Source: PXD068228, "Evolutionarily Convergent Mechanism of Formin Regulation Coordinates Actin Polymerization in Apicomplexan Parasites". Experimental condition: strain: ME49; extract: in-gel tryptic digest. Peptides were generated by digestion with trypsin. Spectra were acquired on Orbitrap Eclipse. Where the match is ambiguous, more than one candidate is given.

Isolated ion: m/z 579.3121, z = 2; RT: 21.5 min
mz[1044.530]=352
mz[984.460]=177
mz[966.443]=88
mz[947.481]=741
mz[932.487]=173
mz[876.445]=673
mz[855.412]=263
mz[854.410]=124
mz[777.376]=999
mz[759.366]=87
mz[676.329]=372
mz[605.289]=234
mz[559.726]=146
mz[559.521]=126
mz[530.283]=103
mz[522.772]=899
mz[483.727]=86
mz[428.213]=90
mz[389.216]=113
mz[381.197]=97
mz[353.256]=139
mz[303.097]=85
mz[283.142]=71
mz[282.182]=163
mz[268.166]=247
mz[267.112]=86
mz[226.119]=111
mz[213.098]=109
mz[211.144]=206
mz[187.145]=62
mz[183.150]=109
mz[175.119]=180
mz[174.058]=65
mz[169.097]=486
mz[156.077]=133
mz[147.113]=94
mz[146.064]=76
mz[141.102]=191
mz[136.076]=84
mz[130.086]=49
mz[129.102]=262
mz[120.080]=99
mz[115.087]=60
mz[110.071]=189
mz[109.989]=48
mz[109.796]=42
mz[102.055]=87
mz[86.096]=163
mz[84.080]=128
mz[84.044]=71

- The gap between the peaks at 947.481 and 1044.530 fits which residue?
  Subtraction gives 97.049, which matches the residue mass of proline (P) (97.053).

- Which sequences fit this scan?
  IPAVTASEGQGK, probability 99%

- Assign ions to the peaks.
  147.11	y1
389.22	y4
605.29	y6
676.33	y7
777.38	y8
876.45	y9
947.48	y10
1044.53	y11
522.77	y11++
211.14	b2
282.18	b3
129.10	y1-H2O
130.09	y1-NH3
759.37	y8-H2O
183.15	a2
141.10	int PA-CO
169.10	int PA
268.17	int PAV
84.04	imm. E-H2O
84.08	imm. K-NH3
86.10	imm. L/I
102.06	imm. E

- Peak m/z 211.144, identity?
  m/z 211.144 represents b2, namely the first 2 residues (IP), charge 1+.

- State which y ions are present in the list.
  y1, y4, y6, y7, y8, y9, y10 and y11.

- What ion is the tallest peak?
  m/z 777.376 is identified as y8, representing the last 8 residues (TASEGQGK), charge 1+.